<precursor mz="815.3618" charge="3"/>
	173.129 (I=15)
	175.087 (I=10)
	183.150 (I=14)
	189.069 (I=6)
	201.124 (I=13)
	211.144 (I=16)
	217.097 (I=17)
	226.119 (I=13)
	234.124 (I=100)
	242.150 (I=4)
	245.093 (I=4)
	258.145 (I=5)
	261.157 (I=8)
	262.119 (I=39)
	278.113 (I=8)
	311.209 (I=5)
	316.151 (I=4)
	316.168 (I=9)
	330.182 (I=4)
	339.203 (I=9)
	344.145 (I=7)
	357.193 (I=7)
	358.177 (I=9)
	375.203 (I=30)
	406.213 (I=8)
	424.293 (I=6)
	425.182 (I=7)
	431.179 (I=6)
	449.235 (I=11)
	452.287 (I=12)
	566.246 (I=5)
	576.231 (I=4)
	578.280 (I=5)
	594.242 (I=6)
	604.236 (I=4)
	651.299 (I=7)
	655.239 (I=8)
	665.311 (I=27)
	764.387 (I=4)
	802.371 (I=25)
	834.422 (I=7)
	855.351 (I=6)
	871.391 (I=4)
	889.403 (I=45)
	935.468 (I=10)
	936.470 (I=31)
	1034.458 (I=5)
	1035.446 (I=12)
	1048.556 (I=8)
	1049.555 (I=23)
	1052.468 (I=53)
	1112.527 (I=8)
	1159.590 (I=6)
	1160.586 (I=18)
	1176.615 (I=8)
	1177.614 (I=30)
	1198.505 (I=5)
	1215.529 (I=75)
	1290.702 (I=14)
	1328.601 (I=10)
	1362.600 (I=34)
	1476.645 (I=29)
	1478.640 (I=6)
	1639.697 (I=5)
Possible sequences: {"NFISLDDYNFYYSHSESTNK": "99%"}
Modifications: none
Chemical formula: C110H150N26O38
Precursor mass error: +1.3 ppm
Bond coverage: 13 of 19
Peak labels: a2 at 234.124, y10 at 1215.529, y9 at 1052.468, y8 at 889.403, b2 at 262.119, y11 at 1362.600, b3 at 375.203, y12 at 1476.645, y6 at 665.311, y7 at 802.371, IS-CO internal at 173.129, IS internal at 201.124, y17^2 at 1035.446, y4 at 449.235, b3-NH3 at 358.177, YN internal at 278.113, y2 at 261.157, YNF internal at 425.182, b3-H2O at 357.193, LDD internal at 344.145, SLDD internal at 431.179, y5 at 578.280, y10-NH3 at 1198.505, y13 at 1639.697, y9-H2O at 1034.458, SLD internal at 316.151, b2-NH3 at 245.093, y8-H2O at 871.391

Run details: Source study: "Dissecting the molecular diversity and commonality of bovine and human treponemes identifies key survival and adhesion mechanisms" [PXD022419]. Conditions of this sample: organism: Treponema phagedenis; material: cell pellet. The sample was digested using trypsin. The instrument was Q Exactive.